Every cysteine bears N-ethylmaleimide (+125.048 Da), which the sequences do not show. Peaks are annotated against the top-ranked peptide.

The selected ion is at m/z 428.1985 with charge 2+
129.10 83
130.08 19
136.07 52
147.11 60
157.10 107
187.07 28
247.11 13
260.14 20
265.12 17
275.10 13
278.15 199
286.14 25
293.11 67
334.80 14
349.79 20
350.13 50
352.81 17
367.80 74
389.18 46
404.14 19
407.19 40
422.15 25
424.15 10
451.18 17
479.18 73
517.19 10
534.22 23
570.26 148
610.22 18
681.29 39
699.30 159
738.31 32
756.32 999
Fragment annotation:
mz,ion
129.10,a2
130.08,y1-NH3
136.07,imm(Y)
147.11,y1
157.10,b2
187.07,internal GE
260.14,y2-H2O
265.12,internal EY-CO
275.10,internal EY-H2O
278.15,y2
286.14,b3
293.11,internal EY
350.13,internal GEY
389.18,y3-H2O
404.14,internal EYE-H2O
407.19,y3
422.15,internal EYE
424.15,internal YEM
479.18,internal GEYE
570.26,y4
681.29,y5-H2O
699.30,y5
738.31,y6-H2O
756.32,y6
Possible peptides:
1. VGEYEMK | 0.99
Formula: C37H58N8O13S
Theoretical neutral mass: 854.3844 Da
Precursor mass error: -2.3 ppm
Explained intensity: 92%
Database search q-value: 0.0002
Measured neutral mass: 854.382 Da

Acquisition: Species listed for the study: Yarrowia lipolytica and Rhodotorula toruloides. Conditions of this sample: strain: IFO0880; material: cells; method: label-free data-dependent acquisition, Orbitrap Fusion Lumos. Proteins were cut into peptides with trypsin. The fragmentation method was HCD.